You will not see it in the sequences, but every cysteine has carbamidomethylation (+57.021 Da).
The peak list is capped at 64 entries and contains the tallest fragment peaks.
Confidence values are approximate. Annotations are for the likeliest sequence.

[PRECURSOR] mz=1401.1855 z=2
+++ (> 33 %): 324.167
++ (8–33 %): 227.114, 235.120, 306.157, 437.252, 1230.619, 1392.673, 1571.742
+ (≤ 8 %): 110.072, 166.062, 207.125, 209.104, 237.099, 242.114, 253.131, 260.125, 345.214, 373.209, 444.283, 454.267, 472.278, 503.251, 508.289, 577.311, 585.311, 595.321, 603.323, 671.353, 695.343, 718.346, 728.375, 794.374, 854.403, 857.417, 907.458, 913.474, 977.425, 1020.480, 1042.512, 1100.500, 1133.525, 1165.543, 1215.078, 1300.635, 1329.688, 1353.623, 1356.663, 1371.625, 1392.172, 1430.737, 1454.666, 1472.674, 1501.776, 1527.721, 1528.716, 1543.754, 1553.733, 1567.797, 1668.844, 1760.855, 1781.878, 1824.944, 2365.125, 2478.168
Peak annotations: immonium H = 110.07 | int(PH-CO) = 207.13 | y(2)-H2O = 209.10 | y(2) = 227.11 | int(PH) = 235.12 | b(3)-H2O = 242.11 | b(3) = 260.13 | y(3)-H2O = 306.16 | y(3) = 324.17 | a(4) = 345.21 | b(4) = 373.21 | y(4) = 437.25 | a(5) = 444.28 | b(5)-H2O = 454.27 | b(5) = 472.28 | int(PIYE) = 503.25 | y(5) = 508.29 | b(6)-H2O = 585.31 | b(6) = 603.32 | y(6) = 671.35 | b(7) = 718.35 | y(7) = 728.38 | y(8) = 857.42 | b(10) = 977.43 | y(9) = 1020.48 | y(20)++ = 1042.51 | b(12) = 1133.53 | y(22)++ = 1165.54 | y(23)++ = 1215.08 | y(11) = 1230.62 | y(12) = 1329.69 | b(14)-H2O = 1353.62 | b(26)++ = 1356.66 | b(14) = 1371.63 | parent-H2O++ = 1392.17 | parent-NH3++ = 1392.67 | y(13) = 1430.74 | b(15)-H2O = 1454.67 | b(15) = 1472.67 | a(16) = 1543.75 | b(16)-H2O = 1553.73 | y(14) = 1567.80 | b(16) = 1571.74 | y(15) = 1668.84 | b(18) = 1781.88 | y(17) = 1824.94 | b(23) = 2365.13
Peptide: TTGIVMDSGDGVTHTVPIYEGYALPHA (prob. 0.99)
PTMs: none
Explained intensity: 88%
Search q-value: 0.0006
Peptide ends: one end was not made by the enzyme
Order not shown by the fragments: T1-G3, S8-D10, G11-V12, P17-I18

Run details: Biological source: Homo sapiens. Sample conditions: strain: SK-MEL-103; material: cells; treatment: bait: FLAG-S-NRAS Q61R; extract: tandem affinity purification (anti-FLAG then S-protein). The enzyme used for digestion was trypsin. Run on Q Exactive, fragmented with HCD.